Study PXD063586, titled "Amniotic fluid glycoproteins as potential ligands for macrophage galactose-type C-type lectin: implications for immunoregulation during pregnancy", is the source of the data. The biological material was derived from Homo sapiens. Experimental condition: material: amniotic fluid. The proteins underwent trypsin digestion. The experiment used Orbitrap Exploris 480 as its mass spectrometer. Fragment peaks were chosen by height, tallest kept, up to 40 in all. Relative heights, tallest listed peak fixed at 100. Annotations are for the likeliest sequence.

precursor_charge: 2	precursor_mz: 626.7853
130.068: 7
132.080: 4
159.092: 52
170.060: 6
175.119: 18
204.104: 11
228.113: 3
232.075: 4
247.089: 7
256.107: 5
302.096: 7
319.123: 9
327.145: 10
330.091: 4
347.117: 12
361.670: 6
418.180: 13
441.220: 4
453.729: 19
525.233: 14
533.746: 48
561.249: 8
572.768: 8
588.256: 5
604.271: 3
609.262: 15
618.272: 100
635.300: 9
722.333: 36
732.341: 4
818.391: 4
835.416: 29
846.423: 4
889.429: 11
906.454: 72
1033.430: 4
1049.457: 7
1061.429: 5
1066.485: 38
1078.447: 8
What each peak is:
159.09 → imm. W
175.12 → y1
232.08 → internal C(+57.02)A
319.12 → a2
347.12 → b2
361.67 → y5++
441.22 → y3
453.73 → y7++
525.23 → y8-NH3++
533.75 → y8++
618.27 → b5
635.30 → y4
722.33 → y5
818.39 → y6-NH3
835.42 → y6
889.43 → y7-NH3
906.45 → y7
1049.46 → y8-NH3
1066.49 → y8
1078.45 → b8
Call: WC(+57.02)ALSH(+57.02)HER
Probability correct: 75%